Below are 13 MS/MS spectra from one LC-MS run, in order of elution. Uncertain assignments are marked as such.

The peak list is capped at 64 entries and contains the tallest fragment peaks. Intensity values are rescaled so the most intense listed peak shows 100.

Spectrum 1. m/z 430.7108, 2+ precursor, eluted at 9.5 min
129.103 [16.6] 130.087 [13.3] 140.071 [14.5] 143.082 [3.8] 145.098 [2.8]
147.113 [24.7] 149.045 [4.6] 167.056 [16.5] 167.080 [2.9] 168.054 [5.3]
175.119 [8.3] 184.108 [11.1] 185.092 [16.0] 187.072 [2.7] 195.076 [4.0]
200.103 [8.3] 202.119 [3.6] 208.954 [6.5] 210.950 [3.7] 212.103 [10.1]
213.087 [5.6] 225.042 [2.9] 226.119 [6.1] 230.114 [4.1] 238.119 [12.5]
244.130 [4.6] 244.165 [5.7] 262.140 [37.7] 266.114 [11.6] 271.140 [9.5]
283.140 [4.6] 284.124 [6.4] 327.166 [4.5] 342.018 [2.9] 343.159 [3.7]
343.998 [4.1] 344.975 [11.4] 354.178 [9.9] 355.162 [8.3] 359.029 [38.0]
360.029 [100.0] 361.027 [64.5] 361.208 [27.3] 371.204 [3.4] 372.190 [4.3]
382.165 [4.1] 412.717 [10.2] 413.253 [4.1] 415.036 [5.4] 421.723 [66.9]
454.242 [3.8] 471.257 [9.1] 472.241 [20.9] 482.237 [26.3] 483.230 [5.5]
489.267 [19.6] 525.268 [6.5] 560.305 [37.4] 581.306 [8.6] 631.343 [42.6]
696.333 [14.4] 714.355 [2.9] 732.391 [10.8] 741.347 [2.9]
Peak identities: no ion series assigned
Proposed peptides: no peptide assigned
Precursor neutral mass: 859.407 Da

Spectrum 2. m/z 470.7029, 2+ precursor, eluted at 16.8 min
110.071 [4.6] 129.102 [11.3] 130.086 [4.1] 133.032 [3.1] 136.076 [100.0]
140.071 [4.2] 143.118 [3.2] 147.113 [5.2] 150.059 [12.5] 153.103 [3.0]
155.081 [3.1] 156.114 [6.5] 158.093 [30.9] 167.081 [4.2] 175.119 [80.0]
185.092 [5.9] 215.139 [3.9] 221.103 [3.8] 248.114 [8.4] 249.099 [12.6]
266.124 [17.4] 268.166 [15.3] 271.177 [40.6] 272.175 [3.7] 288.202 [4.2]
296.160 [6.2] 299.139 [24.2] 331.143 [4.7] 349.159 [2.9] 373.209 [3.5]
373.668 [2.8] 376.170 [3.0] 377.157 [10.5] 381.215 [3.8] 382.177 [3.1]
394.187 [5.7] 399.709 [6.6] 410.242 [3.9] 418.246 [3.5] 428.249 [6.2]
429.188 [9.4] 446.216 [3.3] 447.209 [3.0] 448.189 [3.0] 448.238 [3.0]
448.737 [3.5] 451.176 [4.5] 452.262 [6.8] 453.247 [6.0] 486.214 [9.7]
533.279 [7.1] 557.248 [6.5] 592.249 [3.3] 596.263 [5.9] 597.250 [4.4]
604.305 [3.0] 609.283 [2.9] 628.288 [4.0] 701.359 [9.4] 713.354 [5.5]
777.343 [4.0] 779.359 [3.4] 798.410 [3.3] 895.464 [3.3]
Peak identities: 136.076 imm. Y | 299.139 a2 | 150.059 y1 | 486.214 y4 | 429.188 YQH internal | 557.248 YQHQ internal | 394.187 QHQ internal | 331.143 y3-18 | 110.071 imm. H | 597.250 y5-17 | 777.343 y6 | 592.249 b4 | 349.159 y3
Proposed peptides:
1. YYQHQAM (prob. 0.50)
2. something unlisted (prob. 0.50)
Precursor neutral mass: 939.391 Da

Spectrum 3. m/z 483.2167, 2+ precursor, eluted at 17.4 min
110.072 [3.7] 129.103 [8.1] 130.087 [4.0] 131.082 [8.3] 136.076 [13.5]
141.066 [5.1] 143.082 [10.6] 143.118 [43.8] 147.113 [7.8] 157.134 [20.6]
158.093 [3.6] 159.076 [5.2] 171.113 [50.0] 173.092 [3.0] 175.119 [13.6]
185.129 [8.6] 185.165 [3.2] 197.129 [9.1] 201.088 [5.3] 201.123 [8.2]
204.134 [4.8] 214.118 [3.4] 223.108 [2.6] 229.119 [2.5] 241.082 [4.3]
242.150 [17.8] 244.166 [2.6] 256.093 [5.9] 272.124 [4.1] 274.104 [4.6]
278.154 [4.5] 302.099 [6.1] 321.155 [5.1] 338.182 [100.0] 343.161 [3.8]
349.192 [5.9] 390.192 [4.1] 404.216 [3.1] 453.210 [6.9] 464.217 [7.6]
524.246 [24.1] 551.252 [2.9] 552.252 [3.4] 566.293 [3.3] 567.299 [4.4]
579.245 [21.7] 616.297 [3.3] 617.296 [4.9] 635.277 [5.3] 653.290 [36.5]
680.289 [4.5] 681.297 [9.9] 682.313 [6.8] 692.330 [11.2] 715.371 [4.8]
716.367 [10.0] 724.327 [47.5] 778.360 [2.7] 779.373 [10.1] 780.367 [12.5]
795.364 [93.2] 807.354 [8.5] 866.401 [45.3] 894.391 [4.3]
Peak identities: 579.245 y5 | 692.330 y6 | 807.354 y7 | 131.082 a2 | 129.103 y1-18 | 147.113 y1 | 464.217 y4 | 349.192 y3 | 256.093 b3-18 | 159.076 b2 | 141.066 b2-18 | 274.104 b3 | 278.154 y2 | 894.391 y8 | 130.087 y1-17
Proposed peptides:
1. ASDIN(+0.98)DAMK (prob. 0.90)
Intensity explained: 14%
Cleavages seen: 8 of 8
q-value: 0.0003
Precursor neutral mass: 964.419 Da
Residues the ladder does not order: none

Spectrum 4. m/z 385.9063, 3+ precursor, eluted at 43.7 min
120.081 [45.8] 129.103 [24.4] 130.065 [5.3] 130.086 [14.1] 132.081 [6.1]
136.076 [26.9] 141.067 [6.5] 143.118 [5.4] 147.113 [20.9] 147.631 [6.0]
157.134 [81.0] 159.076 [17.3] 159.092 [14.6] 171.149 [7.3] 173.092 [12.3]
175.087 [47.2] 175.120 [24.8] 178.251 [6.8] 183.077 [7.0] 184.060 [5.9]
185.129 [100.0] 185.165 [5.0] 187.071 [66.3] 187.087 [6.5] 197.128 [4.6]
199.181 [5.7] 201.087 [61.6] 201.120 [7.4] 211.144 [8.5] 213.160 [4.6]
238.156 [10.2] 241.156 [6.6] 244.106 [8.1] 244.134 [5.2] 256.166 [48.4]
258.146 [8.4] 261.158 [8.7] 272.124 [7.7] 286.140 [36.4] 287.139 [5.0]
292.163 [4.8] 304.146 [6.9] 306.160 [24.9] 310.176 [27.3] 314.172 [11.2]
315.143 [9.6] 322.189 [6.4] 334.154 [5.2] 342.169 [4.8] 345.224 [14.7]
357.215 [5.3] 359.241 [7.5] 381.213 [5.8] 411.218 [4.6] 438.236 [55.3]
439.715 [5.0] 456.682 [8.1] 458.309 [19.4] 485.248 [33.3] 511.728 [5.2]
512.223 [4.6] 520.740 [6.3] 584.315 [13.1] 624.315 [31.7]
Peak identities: 485.248 b5 | 175.120 y1 | 458.309 y4 | 345.224 y3 | 584.315 b6
Proposed peptides:
1. RGGVDVIIIGR as its M+1 isotope (prob. 0.75)
2. something unlisted (prob. 0.25)
Precursor neutral mass: 1154.697 Da (M+1 peak)

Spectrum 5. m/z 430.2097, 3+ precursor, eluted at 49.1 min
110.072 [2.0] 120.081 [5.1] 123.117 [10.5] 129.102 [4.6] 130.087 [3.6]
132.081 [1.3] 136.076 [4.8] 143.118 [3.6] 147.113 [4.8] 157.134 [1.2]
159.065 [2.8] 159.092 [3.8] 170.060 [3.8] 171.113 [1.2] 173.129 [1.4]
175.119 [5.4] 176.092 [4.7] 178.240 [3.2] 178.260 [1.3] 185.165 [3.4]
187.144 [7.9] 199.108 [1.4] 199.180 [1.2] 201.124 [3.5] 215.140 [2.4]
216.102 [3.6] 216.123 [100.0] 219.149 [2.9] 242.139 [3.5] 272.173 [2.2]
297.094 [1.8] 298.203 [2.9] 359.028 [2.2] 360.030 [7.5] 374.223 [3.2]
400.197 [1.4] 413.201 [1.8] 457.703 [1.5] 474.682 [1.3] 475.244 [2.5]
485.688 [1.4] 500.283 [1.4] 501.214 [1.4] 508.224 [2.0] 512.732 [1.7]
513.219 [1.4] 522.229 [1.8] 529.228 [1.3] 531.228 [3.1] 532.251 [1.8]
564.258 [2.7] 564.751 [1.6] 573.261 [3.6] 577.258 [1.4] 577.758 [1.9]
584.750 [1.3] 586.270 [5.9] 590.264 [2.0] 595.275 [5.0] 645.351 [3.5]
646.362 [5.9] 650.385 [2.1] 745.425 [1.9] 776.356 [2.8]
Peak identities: 187.144 y3^2 | 586.270 y10-18^2 | 120.081 imm. F | 595.275 y10^2 | 147.113 y1 | 129.102 y1-18 | 130.087 y1-17 | 219.149 a2 | 512.732 y9-18^2 | 400.197 y7^2
Proposed peptides:
1. VFQDGTETLIK plus a calcium ion in place of two protons (+37.947 Da), site not determined (prob. 0.40)
2. something unlisted (prob. 0.60)
Precursor neutral mass: 1287.607 Da

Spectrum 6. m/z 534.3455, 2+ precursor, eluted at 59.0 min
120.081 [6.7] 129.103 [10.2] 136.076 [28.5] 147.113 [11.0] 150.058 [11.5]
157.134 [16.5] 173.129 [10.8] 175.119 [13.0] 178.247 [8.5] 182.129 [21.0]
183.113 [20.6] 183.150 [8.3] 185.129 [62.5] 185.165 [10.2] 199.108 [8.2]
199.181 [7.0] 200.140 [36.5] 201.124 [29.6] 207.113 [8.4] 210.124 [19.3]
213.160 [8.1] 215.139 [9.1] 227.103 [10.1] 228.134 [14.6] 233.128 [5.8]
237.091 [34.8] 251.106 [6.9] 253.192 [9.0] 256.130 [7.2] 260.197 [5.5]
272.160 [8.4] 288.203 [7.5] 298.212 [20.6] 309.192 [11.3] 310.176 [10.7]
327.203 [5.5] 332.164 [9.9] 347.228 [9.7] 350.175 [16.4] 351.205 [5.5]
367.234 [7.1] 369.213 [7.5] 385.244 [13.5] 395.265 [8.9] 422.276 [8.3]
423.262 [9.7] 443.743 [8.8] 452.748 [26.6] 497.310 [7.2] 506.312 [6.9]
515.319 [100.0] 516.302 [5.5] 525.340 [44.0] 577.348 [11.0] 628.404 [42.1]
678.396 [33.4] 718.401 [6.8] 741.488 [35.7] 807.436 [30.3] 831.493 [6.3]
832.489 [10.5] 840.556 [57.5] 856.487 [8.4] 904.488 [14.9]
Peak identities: 515.319 y5 | 840.556 y8 | 525.340 precursor-18^2 | 628.404 y6 | 200.140 a2 | 741.488 y7 | 210.124 b2-18 | 228.134 b2 | 309.192 b3-18 | 147.113 y1 | 310.176 b3-17 | 129.103 y1-18 | 423.262 b4-17 | 347.228 y3 | 395.265 IIPA internal | 272.160 ASL internal | 422.276 b4-18 | 369.213 IPAS internal | 497.310 y5-18 | 256.130 PAS internal | 327.203 b3 | 260.197 y2
Proposed peptides:
1. QVVIIPASLK (prob. 0.99)
Intensity explained: 44%
Cleavages seen: 7 of 9
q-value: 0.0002
Precursor neutral mass: 1066.676 Da
Termini: one end was not made by the enzyme
Residues the ladder does not order: Q1-V2, P6-A7

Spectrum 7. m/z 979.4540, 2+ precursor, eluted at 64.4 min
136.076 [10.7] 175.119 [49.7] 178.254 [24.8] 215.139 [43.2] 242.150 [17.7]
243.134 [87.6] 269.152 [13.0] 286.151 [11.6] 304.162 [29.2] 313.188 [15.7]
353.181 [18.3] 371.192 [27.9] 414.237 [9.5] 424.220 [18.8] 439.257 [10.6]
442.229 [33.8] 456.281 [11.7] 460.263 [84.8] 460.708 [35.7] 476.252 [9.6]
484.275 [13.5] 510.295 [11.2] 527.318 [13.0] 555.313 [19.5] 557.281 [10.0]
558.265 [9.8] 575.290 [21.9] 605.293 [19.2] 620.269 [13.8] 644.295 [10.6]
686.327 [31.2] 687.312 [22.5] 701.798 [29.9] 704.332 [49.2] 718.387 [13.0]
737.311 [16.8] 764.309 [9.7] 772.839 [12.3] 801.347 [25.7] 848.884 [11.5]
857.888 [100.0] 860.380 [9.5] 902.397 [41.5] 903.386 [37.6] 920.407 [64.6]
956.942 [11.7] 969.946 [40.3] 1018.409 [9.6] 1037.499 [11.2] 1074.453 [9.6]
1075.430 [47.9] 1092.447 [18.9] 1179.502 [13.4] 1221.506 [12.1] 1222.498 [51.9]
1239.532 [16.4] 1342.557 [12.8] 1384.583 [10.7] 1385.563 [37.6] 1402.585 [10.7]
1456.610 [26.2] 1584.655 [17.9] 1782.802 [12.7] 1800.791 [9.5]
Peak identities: 857.888 y15^2 | 243.134 b2 | 460.263 y3 | 920.407 y7 | 1222.498 y10-17 | 175.119 y1 | 704.332 y5 | 1075.430 y9-17 | 215.139 a2 | 902.397 y7-18 | 969.946 precursor-18^2 | 903.386 y7-17 | 1385.563 y11-17 | 686.327 y5-18 | 701.798 y11^2 | 304.162 y2 | 371.192 ELGA internal | 1456.610 y12-17 | 801.347 y14^2 | 687.312 y5-17 | 575.290 y4 | 555.313 b6 | 1092.447 y9 | 1584.655 y14-17 | 242.150 LGA internal | 737.311 y12^2 | 1239.532 y10 | 313.188 LGAA internal | 620.269 y10^2 | 484.275 b5 | 527.318 a6 | 718.387 b7 | 1782.802 b16 | 772.839 y13^2 | 1221.506 y10-18 | 456.281 a5 | 286.151 y2-18 | 848.884 y15-18^2 | 1037.499 b10 | 136.076 imm. Y | 1384.583 y11-18 | 1402.585 y11 | 557.281 y4-18 | 558.265 y4-17 | 1018.409 y8-17 | 1074.453 y9-18
Proposed peptides:
1. IELGAAYFGDTDEDRER as its M+1 isotope (prob. 0.99)
Intensity explained: 82%
Cleavages seen: 13 of 16
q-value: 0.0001
Precursor neutral mass: 1956.893 Da (M+1 peak)
Residues the ladder does not order: I1-E2, G9-D10, T11-D12

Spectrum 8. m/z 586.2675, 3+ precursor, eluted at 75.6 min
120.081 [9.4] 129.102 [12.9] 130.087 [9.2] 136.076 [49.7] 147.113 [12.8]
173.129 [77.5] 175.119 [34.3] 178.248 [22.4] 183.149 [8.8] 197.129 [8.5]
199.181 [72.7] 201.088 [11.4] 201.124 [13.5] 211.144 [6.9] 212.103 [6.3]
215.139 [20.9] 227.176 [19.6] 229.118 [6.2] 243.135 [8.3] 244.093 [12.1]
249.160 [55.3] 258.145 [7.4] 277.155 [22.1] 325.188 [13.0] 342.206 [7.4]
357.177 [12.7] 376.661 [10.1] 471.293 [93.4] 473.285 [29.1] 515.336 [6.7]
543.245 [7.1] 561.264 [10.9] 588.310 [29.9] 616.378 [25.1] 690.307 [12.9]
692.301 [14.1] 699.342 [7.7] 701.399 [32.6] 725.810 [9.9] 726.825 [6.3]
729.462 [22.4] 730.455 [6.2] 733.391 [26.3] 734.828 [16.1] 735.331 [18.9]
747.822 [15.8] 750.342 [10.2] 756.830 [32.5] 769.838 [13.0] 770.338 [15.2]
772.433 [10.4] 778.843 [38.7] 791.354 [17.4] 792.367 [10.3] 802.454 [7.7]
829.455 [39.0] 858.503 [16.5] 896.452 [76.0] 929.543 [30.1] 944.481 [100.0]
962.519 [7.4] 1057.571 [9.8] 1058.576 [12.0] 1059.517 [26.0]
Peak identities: 173.129 a2 | 778.843 y13^2 | 175.119 y1 | 791.354 y6 | 770.338 y13-18^2 iso1 | 201.124 b2 | 769.838 y13-18^2 | 690.307 y5 | 561.264 y4 | 258.145 b3
Proposed peptides:
1. SLGVEIDTLTEEQER, carrying a calcium ion in place of two protons (+37.947 Da) at an undetermined site (prob. 0.40)
2. something unlisted (prob. 0.60)
Precursor neutral mass: 1755.781 Da

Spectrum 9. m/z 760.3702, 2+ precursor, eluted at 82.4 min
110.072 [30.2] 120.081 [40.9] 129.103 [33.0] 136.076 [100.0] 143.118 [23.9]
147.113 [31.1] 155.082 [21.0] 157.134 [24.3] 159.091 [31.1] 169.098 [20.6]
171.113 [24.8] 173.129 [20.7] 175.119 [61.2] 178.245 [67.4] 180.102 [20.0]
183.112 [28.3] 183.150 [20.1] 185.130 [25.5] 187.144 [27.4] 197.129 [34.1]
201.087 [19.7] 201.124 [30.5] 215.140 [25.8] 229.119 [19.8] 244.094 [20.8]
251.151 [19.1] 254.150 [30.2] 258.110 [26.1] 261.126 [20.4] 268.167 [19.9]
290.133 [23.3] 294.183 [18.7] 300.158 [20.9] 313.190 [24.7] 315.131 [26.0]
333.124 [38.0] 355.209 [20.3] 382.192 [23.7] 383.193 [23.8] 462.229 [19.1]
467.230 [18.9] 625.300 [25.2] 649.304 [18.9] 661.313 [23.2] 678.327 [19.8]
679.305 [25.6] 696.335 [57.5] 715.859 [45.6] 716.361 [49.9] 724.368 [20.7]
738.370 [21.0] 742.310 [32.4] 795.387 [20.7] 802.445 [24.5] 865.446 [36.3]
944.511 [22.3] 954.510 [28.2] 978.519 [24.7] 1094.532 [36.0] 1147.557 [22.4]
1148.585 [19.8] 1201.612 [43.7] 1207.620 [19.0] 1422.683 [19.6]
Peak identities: 175.119 y1 | 120.081 imm. F | 865.446 y7 | 978.519 y8 | 155.082 b2 | 1422.683 y12
Proposed peptides:
1. PGEEEITIEEFAR (prob. 0.55)
2. something unlisted (prob. 0.45)
Precursor neutral mass: 1518.726 Da

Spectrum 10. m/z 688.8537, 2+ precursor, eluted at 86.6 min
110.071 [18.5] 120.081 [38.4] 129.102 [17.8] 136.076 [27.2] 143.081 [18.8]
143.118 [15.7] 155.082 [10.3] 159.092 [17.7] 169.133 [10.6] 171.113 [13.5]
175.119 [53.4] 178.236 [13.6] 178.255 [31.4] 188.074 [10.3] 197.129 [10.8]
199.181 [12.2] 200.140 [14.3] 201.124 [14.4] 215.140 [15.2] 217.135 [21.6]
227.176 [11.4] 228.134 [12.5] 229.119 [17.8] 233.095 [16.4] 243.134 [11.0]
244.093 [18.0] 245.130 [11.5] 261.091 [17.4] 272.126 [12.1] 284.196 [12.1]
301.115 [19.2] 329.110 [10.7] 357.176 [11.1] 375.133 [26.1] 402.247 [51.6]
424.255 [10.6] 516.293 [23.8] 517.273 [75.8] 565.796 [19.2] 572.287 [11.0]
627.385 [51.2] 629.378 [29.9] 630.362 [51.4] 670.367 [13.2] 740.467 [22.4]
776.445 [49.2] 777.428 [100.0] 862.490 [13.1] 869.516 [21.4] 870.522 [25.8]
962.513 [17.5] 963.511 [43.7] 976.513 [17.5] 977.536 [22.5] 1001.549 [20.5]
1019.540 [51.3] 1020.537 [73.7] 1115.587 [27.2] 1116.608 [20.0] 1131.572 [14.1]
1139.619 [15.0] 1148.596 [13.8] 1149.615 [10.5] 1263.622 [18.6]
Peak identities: 777.428 y7 | 517.273 y5 | 1020.537 y9 | 175.119 y1 | 402.247 y4 | 630.362 y6 | 963.511 y8 | 120.081 imm. F | 301.115 DQG internal | 1263.622 y11 | 229.119 b2 | 159.092 imm. W | 201.124 a2 | 1131.572 y10-17 | 1148.596 y10 | 228.134 GVA internal | 272.126 N(+0.98)GV internal | 357.176 b3
Proposed peptides:
1. IDQGWFLN(+0.98)GVAR (prob. 0.98)
Intensity explained: 42%
Cleavages seen: 9 of 11
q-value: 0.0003
Source protein: 2-amino-4-hydroxy-6-hydroxymethyldihydropteridine diphosphokinase (Moth_0139, Q2RM62)
Precursor neutral mass: 1375.693 Da
Residues the ladder does not order: G9-A11

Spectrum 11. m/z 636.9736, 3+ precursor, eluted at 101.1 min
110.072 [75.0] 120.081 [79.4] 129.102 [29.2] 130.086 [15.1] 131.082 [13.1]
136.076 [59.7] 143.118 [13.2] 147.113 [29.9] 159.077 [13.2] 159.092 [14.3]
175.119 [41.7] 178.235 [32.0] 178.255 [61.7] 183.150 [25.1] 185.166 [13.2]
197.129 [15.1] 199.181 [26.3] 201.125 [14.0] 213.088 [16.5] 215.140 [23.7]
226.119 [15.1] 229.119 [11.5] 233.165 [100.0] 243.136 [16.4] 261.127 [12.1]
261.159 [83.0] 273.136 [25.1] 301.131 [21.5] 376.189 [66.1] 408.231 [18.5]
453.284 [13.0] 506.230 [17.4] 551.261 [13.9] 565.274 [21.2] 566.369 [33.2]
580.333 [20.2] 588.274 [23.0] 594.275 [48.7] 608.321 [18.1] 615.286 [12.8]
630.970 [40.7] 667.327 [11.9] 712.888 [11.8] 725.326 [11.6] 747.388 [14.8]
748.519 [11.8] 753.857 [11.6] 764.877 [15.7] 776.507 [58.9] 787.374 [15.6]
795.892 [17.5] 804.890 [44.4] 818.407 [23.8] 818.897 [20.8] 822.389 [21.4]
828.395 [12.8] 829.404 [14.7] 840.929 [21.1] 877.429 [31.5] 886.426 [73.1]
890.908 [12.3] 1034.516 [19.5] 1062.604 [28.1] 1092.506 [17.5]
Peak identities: no ion series assigned
Proposed peptides: no confident match
Precursor neutral mass: 1907.899 Da

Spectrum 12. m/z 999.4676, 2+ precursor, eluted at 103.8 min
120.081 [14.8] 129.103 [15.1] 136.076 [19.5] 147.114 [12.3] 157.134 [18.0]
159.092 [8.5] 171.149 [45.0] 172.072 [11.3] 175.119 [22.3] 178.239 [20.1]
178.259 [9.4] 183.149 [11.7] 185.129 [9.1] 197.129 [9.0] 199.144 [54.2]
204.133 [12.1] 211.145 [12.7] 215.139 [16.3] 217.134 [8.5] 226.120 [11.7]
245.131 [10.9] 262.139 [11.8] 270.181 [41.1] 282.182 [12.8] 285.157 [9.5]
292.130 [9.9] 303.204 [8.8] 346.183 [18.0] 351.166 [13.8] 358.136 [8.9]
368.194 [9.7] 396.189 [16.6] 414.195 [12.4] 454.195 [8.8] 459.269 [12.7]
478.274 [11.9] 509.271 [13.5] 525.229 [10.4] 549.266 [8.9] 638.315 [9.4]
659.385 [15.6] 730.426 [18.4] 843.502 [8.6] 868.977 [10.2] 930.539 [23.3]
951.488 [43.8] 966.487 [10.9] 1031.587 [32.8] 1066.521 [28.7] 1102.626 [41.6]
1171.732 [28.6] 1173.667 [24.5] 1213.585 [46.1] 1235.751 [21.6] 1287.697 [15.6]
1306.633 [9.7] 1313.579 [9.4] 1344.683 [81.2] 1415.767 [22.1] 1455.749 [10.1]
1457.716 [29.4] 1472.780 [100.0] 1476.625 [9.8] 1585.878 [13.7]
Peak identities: 1213.585 y11 | 951.488 y9 | 1066.521 y10 | 175.119 y1 | 157.134 a2 | 396.189 b4 | 120.081 imm. F | 478.274 y4 | 525.229 b5 | 368.194 a4 | 638.315 b6 | 185.129 b2
Proposed peptides:
1. ALNN(-17.03)ELM(+15.99)FDGSSIEGFVR (prob. 0.35)
2. ALN(-17.03)NELM(+15.99)FDGSSIEGFVR (prob. 0.35)
3. something unlisted (prob. 0.30)
Precursor neutral mass: 1996.921 Da

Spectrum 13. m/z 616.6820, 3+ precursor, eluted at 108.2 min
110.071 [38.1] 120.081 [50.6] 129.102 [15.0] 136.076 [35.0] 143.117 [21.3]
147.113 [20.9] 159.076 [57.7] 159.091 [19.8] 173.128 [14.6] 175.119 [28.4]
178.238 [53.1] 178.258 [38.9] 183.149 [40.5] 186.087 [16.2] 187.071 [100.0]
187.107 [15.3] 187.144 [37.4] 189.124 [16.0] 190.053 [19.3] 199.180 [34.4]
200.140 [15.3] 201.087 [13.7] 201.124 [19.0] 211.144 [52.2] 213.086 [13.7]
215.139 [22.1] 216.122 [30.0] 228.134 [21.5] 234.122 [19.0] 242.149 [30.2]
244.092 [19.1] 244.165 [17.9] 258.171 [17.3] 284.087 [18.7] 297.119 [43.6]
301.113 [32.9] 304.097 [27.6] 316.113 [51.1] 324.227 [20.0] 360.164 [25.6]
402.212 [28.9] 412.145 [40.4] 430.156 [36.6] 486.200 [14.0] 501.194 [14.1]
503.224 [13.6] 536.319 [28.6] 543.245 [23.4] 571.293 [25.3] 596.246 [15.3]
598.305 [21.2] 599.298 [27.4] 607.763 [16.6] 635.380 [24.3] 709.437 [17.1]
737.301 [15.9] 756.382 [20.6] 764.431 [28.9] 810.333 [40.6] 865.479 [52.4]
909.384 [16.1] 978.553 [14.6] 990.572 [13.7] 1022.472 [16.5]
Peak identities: 865.479 y7 | 120.081 imm. F | 187.144 a2 | 764.431 y6 | 536.319 y4 | 175.119 y1 | 635.380 y5 | 215.139 b2 | 756.382 b8 | 244.165 a3 | 978.553 y8
Proposed peptides:
1. TLGGQLGELLTEVFTLR as its M+1 isotope (prob. 0.99)
Intensity explained: 19%
Cleavages seen: 8 of 16
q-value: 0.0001
Precursor neutral mass: 1847.024 Da (M+1 peak)
Residues the ladder does not order: T1-L2, G3-E8, F14-L16

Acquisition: Sample from Moorella thermoacetica ATCC 39073. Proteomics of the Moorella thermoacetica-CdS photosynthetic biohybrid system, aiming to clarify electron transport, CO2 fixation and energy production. Conditions of this sample: strain: ATCC 39073. The protein sample was treated with trypsin for digestion. How were the spectra acquired? On Orbitrap Fusion Lumos, using HCD.